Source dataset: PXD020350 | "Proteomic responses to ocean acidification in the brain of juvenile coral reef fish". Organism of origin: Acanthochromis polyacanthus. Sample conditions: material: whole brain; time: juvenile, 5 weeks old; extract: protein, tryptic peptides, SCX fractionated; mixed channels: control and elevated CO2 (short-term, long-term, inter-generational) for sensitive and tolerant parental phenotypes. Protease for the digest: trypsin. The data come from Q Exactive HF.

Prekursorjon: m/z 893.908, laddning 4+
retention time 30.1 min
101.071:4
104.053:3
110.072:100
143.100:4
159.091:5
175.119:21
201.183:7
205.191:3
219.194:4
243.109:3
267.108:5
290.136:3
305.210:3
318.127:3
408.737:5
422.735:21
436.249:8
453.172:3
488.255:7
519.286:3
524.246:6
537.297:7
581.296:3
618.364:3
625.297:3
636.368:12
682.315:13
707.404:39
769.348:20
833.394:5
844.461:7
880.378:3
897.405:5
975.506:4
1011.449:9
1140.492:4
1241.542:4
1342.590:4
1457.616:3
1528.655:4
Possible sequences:
* [+304.2054]-MTVAHMWFDNQIHEADTTENQSGTSFDR, probability 99%
Modifications: an iTRAQ 8-plex tag on the N-terminus
Elemental formula: C145[13C]7H226N43[15N]O52S2
Cleavages seen: 20 of 27
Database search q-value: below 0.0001
Residues the ladder does not order: F8-Q11, I12-E14, S25-D27
Peak annotations: 110.072 [Imm-H] | 707.404 [b4] | 422.735 [b5++] | 175.119 [y1] | 769.348 [y7] | 682.315 [y6] | 636.368 [b3] | 1011.449 [y9] | 436.249 [b1] | 537.297 [b2] | 488.255 [b6++] | 844.461 [b5] | 524.246 [y4] | 267.108 [int HE] | 897.405 [y8] | 833.394 [b11++] | 159.091 [Imm-W] | 1528.655 [y14] | 1241.542 [y11] | 1342.590 [y12] | 101.071 [Imm-Q] | 1140.492 [y10] | 975.506 [b6] | 880.378 [y8-NH3] | 243.109 [int NQ] | 453.172 [int HEAD] | 618.364 [b3-H2O] | 104.053 [Imm-M] | 625.297 [y5] | 305.210 [cleaved tag] | 1457.616 [y13] | 519.286 [b2-H2O] | 318.127 [int MW] | 581.296 [b7++]